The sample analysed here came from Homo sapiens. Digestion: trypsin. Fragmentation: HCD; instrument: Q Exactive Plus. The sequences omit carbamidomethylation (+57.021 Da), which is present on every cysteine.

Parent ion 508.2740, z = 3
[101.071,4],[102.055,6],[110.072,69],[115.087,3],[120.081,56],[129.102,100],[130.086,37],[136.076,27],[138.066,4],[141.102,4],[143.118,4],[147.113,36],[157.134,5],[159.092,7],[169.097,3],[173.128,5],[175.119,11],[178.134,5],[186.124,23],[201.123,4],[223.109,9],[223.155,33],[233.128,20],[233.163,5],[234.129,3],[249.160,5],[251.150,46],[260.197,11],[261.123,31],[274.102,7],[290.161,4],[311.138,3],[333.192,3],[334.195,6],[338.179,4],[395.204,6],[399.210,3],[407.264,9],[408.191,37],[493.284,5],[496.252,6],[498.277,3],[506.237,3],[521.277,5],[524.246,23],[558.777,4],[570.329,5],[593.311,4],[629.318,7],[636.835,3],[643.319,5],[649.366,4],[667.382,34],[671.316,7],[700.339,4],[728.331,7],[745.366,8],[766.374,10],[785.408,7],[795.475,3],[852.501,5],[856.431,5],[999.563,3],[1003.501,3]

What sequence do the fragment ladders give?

Precursor m/z = 508.2740, charge = 3+, neutral mass = 1521.800 Da.

y ions, from the C-terminus, starting at water plus a proton (19.018):
y1 147.113: +128.095 = K
y2 260.197: +113.084 = L/I
y3 407.264: +147.067 = F
y4 570.329: +163.065 = Y
y5 667.382: +97.053 = P
y6 795.475: +128.093 = K
y7 852.501: +57.026 = G
y8 999.563: +147.062 = F
Intact peptide (MH+) less the final y ion: 523.24 = a stretch that the mass alone does not identify

In the b series, reading runs from the N-terminus and begins at a proton (1.007):
b2 251.150: +250.143 = a gap (could be H + L/I, in either order)
b3 338.179: +87.029 = S
b4 395.204: +57.025 = G
b5 524.246: +129.042 = E
b6 671.316: +147.070 = F
b7 728.331: +57.015 = G
b8 856.431: +128.100 = K

These singly charged ions give only part of the sequence: (250.143 Da)SGEFGKPYFLK. Mass does not tell L from I, so L stands for either.

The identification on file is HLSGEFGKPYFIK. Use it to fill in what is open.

Gap 250.143 -> HL (250.143)
Whole peptide: calculated 1521.798 Da, measured 1521.800.

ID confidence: high
Assignments: y1 at 147.113; y2 at 260.197; y3 at 407.264; y4 at 570.329; y5 at 667.382; y5++ at 334.195; y6 at 795.475; y7 at 852.501; y8 at 999.563; y10++ at 593.311; y11++ at 636.835; b2 at 251.150; b3 at 338.179; b4 at 395.204; b5 at 524.246; b6 at 671.316; b7 at 728.331; b8 at 856.431; b10++ at 558.777; y1-H2O at 129.102; y1-NH3 at 130.086; b5-H2O at 506.237; a2 at 223.155; a5 at 496.252; a6 at 643.319; a7 at 700.339; internal LS-CO at 173.128; internal GK at 186.124; internal LS at 201.123; internal PY-CO at 233.128; internal PY at 261.123; internal SGE at 274.102; internal YF at 311.138; internal FGK at 333.192; internal PYF at 408.191; internal PYFI at 521.277; immonium E at 102.055; immonium H at 110.072; immonium F at 120.081; immonium Y at 136.076